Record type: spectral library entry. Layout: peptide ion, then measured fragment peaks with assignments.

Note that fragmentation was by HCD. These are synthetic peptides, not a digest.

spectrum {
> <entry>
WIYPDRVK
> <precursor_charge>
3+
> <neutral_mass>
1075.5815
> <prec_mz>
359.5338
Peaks
129.1022  10 "y1-H2O";
130.0652  7;
130.0862  6 "y1-NH3";
132.0808  25;
136.0757  71 "immonium Y";
144.0808  3;
147.0440  3;
147.1127  8 "y1";
159.0916  40 "immonium W";
170.0599  80;
187.0863  4;
200.1433  4;
201.6446  7 "y3^2";
227.1541  3;
233.1282  5 "int. YP-CO";
248.1067  2;
249.1595  43 "int. IY-CO";
255.1488  14;
261.1231  3 "int. YP";
272.1754  26 "a2";
275.1386  7;
277.1337  2;
277.1541  12 "int. IY";
279.1861  22;
283.1436  6;
287.1383  2;
298.6789  4 "y5-H2O^2";
300.1702  4 "b2";
306.8322  2;
307.6842  74 "y5^2";
327.6997  3;
344.5269  6;
347.2286  4;
351.7001  2;
353.8585  69 "precursor-NH3^3";
369.1878  3 "int. PDR";
369.2184  2;
380.2099  2 "y6-H2O^2";
380.7020  5 "y6-NH3^2";
389.2157  41 "y6^2";
402.2818  8 "y3";
403.2496  3;
407.6971  4 "b6-NH3^2";
418.2118  4;
445.7579  11 "y7^2";
446.2077  2;
450.2811  3;
450.7498  5;
459.7448  3;
460.3123  8;
460.7633  12;
464.7477  4;
468.2567  2 "int. PDRV";
486.2664  9;
492.2744  3;
499.2978  2 "y4-H2O";
517.3087  13 "y4";
557.3652  28;
596.3513  6 "y5-H2O";
597.3380  3 "y5-NH3";
614.3613  100 "y5";
649.3281  2;
765.4252  3;
777.4248  6 "y6"
}
How sure: 0.99

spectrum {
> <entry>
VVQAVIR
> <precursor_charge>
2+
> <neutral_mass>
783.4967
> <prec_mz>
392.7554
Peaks
110.0716  1;
117.1024  2;
129.1026  2;
147.1131  1;
154.0977  1;
155.0816  2;
156.1133  2;
157.1335  2;
158.0925  3 "y1-NH3";
171.1152  2;
171.1492  67 "a2";
172.1080  2 "int. QA-CO";
175.1190  25 "y1";
182.0925  2;
183.0765  1;
185.1649  2 "int. VI-CO";
194.1397  2;
199.1441  13 "b2";
200.1031  5 "int. QA";
211.1079  2;
213.1598  2 "int. VI";
228.1342  5 "int. VQ";
244.1657  2;
254.1492  2;
271.1763  12 "y2-NH3";
281.1608  3;
282.1427  2;
284.6819  23;
285.1354  1;
288.2029  11 "y2";
299.1713  11 "int. VQA";
327.2035  2 "b3";
367.2344  2;
370.2450  3 "y3-NH3";
387.2713  12 "y3";
398.2372  1 "b4";
412.2541  1 "int. QAVI";
441.2805  2 "y4-NH3";
458.3084  43 "y4";
508.3244  1;
551.3293  2;
552.3220  1;
568.3566  12;
569.3427  21 "y5-NH3";
586.3668  100 "y5";
600.3362  1;
685.4357  16 "y6"
}
How sure: 0.99

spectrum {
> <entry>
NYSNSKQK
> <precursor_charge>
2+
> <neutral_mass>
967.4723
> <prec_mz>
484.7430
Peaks
115.0866  8;
129.1020  8 "y1-H2O";
136.0755  4 "immonium Y";
143.0819  9;
147.1126  9 "y1";
175.1192  2;
189.1270  3;
190.1342  3;
205.1212  3;
217.1320  4;
233.0935  2;
243.1171  5;
250.1183  64 "a2";
253.0883  8;
257.1609  2 "y2-H2O";
258.1447  2 "y2-NH3";
260.1980  3;
275.1715  5 "y2";
278.1133  34 "b2";
278.6512  3;
287.6556  2;
314.1685  2;
318.6291  10;
346.1896  5 "y6^2";
349.6879  79;
354.1495  3;
365.1452  3 "b3";
375.6687  4;
389.6664  83;
413.6967  9;
423.7071  3;
427.7216  26 "y7^2";
432.7140  23;
449.2171  4;
453.7174  4;
458.7099  4;
462.2312  16;
463.2455  3;
466.7319  3;
467.2238  14;
467.7182  15;
475.7367  26 "precursor-H2O^2";
476.2308  100 "precursor-NH3^2";
490.2957  4 "y4";
587.3162  2 "y5-NH3";
604.3405  11 "y5";
655.3256  5;
664.2404  3;
673.3608  3 "y6-H2O";
674.3497  5 "y6-NH3";
691.3729  100 "y6";
694.3101  2 "b6";
716.3782  13;
726.3907  3;
735.2838  13;
769.3648  2;
804.3570  2 "b7-H2O";
805.3504  2 "b7-NH3";
822.3730  5 "b7";
826.3868  19;
840.3948  3;
854.4321  4 "y7";
864.4190  4;
897.4285  2
}
How sure: 0.99

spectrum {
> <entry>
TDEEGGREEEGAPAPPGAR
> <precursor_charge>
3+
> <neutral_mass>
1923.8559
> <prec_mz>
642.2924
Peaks
141.1017  2 "int. AP-CO";
143.1174  3;
155.1265  2;
169.0974  6 "int. AP";
171.0764  2;
171.1120  2;
189.0868  4 "a2";
217.0818  13 "b2";
249.1449  31 "y5^2";
259.0909  2 "int. EE";
333.1898  94 "y7^2";
346.1242  7 "b3";
368.7101  2 "y8^2";
400.2287  2 "y4";
475.1646  4 "b4";
497.2827  37 "y5";
502.2094  3;
529.2343  2;
535.2868  2;
556.7721  4;
557.2847  6;
557.7215  3 "b10-H2O^2";
566.2350  4;
566.7231  5 "b10^2";
568.3204  8 "y6";
580.2258  4;
586.2243  6 "b11-H2O^2";
595.2328  22 "b11^2";
607.7496  3;
612.7401  6;
616.7542  17;
620.2754  2;
621.7463  21 "b12-H2O^2";
624.2849  4;
630.2943  3;
630.7515  39 "b12^2";
632.8177  3;
633.3123  10;
633.8142  10;
635.9692  2;
636.2861  9 "precursor-H2O^3";
636.6237  13 "precursor-H2O^3 isotope";
637.7969  2;
658.2822  3;
665.3729  100 "y7";
679.2778  5 "b13^2";
697.3459  4 "y14^2";
705.7925  3 "b14-H2O^2";
714.7961  10 "b14^2";
725.4000  2;
725.8550  24 "y15^2";
782.4238  8;
790.3762  17 "y16^2";
793.4335  4 "y9";
845.8953  3 "y17-H2O^2";
854.8982  24 "y17^2";
912.4158  4 "y18^2";
912.9062  5;
1003.4028  2 "b9";
1112.5355  3;
1132.4424  3 "b10";
1189.4547  4 "b11";
1232.4886  2;
1260.4982  48 "b12"
}
How sure: 0.99

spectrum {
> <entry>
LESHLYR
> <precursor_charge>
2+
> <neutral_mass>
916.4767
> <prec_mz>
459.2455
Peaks
102.0551  13 "immonium E";
110.0714  33 "immonium H";
112.0867  9 "immonium R-NH3";
116.0705  6;
120.0810  25;
129.1025  41;
130.0866  17;
136.0758  30 "immonium Y";
143.1177  7;
147.1128  24;
158.0923  15 "y1-NH3";
169.1335  6;
175.1190  72 "y1";
178.1340  5;
185.1285  5;
185.1649  9;
196.1443  9;
197.1033  10 "int. SH-CO";
197.1282  27;
199.1807  9;
201.1230  9;
207.1123  10;
208.0717  8;
211.1072  6;
215.1390  77 "a2";
217.0816  5 "int. ES";
223.1550  6 "int. HL-CO";
225.0986  53 "int. SH";
228.1336  5;
229.1183  7;
243.1340  25 "b2";
249.1590  8 "int. LY-CO";
251.1505  11 "int. HL";
260.1969  8;
277.1562  6 "int. LY";
288.2022  5;
294.6659  58 "y4^2";
320.1728  6 "y2-H2O";
321.1538  11 "y2-NH3";
329.1769  5 "y5-H2O^2";
336.1306  18 "int. ESH-H2O";
338.1820  100 "y2";
354.1389  15 "int. ESH";
393.6989  16 "y6-H2O^2";
432.2403  6;
434.2389  10 "y3-NH3";
439.2296  7 "a4";
441.1802  9;
449.2141  5 "b4-H2O";
451.2659  82 "y3";
467.2272  10 "b4";
569.3791  9;
571.2961  6 "y4-NH3";
588.3254  30 "y4";
601.2930  8;
611.3497  7;
657.3508  8 "y5-H2O";
658.3323  6 "y5-NH3";
675.3574  90 "y5";
683.4180  6;
786.3916  10 "y6-H2O";
787.3848  7;
804.4008  42 "y6";
860.4760  9
}
How sure: 0.99